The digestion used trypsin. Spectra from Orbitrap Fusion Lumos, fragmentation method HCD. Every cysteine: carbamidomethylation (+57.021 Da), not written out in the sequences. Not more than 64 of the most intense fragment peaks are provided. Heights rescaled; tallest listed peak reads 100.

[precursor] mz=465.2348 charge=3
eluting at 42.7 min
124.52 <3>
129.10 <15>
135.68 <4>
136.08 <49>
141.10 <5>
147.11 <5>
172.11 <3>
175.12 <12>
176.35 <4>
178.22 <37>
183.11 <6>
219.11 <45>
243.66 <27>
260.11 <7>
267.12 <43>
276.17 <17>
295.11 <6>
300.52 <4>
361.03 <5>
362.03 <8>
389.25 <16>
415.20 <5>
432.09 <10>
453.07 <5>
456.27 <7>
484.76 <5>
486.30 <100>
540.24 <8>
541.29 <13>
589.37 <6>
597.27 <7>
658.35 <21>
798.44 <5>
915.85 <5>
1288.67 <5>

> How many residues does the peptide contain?
A total of 11 residues.

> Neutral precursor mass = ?
The m/z less the proton mass (1.00728), all multiplied by 3, is 1392.683 Da.

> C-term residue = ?
It is arginine (R).

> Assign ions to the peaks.
y1 175.12; y2 276.17; y3 389.25; y4 486.30; y4²⁺ 243.66; y6 658.35; b2 295.11; y9-H2O²⁺ 541.29; a2 267.12; int. MQ 260.11; int. K(gg)GD 415.20; immonium Y 136.08

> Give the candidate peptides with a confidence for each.
YMQAK(gg)GDPITR
Chance of being right: 0.99
Runners-up: none found